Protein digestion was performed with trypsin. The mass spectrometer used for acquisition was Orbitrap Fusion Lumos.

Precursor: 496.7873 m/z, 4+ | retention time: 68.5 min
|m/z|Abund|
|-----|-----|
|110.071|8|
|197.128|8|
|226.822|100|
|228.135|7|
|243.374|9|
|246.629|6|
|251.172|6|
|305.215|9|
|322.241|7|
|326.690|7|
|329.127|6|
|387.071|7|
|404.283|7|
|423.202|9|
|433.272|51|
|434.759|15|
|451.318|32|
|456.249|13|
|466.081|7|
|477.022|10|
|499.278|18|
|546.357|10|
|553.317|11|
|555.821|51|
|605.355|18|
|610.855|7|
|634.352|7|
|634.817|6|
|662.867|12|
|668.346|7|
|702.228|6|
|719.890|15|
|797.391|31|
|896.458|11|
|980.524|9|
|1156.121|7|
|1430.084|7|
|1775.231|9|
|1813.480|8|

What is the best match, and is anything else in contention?
[+304.2071]-QINDVIENIRPNVR [0.99]

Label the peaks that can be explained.
  433.272 b1
  555.821 y9^2+
  499.278 y8^2+
  605.355 y10^2+
  434.759 y7^2+
  719.890 y12^2+
  662.867 y11^2+
  546.357 b2
  305.215 intact tag
  980.524 y8-NH3

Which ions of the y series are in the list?
y7, y8, y9, y10, y11 and y12.

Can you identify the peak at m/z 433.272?
At m/z 433.272 the ion is b1, which denotes the first residue (Q), charge 1+.

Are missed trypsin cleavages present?
None present.

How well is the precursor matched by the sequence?
A theoretical m/z of 496.7869 puts the error at +0.7 ppm.